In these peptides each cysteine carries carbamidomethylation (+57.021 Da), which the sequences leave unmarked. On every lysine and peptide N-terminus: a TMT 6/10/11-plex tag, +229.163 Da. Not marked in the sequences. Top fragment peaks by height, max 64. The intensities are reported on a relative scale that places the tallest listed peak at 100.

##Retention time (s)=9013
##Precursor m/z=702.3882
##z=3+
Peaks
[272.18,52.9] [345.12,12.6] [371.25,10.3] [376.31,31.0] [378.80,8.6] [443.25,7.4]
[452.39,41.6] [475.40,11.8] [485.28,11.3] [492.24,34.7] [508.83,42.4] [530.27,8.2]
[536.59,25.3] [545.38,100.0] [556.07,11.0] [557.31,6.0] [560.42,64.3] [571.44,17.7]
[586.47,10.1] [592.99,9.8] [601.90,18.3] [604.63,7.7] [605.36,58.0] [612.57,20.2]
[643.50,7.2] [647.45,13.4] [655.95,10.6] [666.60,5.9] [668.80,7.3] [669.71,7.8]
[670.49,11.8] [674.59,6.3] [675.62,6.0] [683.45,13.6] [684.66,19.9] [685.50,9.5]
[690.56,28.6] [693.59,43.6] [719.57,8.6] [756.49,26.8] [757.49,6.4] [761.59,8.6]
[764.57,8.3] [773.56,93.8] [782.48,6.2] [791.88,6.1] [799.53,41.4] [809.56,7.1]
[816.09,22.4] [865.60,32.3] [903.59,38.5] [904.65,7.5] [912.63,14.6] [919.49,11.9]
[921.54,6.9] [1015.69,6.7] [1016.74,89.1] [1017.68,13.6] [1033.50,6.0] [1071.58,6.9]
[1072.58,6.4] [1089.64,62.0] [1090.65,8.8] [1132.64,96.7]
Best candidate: LSSPAAFLPACNSPSK (high, 99%)
Elemental formula: C88[13C]8H155N21[15N]2O27S | Protein match: C2 domain-containing protein 5 (C2CD5, Q86YS7) | Protein's organism: Homo sapiens
Marked peaks:
m/z 376.31: y1
m/z 378.80: b6^2
m/z 508.83: b8^2
m/z 545.38: y8^2
m/z 560.42: y3
m/z 586.47: a4
m/z 592.99: b10^2 or y9-H2O^2
m/z 601.90: y9^2
m/z 647.45: y4
m/z 666.60: y10-H2O^2
m/z 756.49: b6
m/z 757.49: b6 13C
m/z 761.59: y5
m/z 764.57: b13-H2O^2
m/z 773.56: b13^2
m/z 865.60: b15^2
m/z 903.59: b7
m/z 904.65: b7 13C
m/z 921.54: y6
m/z 1016.74: b8
m/z 1017.68: b8 13C
m/z 1071.58: y8-H2O
m/z 1089.64: y8
m/z 1090.65: y8 13C

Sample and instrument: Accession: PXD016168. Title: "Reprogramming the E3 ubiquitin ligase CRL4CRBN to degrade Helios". Taxon: Homo sapiens. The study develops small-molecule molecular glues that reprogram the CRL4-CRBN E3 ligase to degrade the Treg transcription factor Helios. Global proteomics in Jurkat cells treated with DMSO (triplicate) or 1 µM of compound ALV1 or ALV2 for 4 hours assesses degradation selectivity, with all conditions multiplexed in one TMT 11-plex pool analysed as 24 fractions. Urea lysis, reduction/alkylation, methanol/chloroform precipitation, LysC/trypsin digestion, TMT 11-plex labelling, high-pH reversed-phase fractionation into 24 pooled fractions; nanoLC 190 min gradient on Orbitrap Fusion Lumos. The sample: run type: fraction series; strain: Jurkat; material: cells; health: T-cell acute lymphoblastic leukemia cell line; time: 4 hours; tmt channels: vehicle (DMSO) x3, ALV1 1 µM, ALV2 1 µM; fraction: 19. Cleaved with trypsin. Instrument: Orbitrap Fusion Lumos, CID. Fragment tolerance: 0.5 m/z.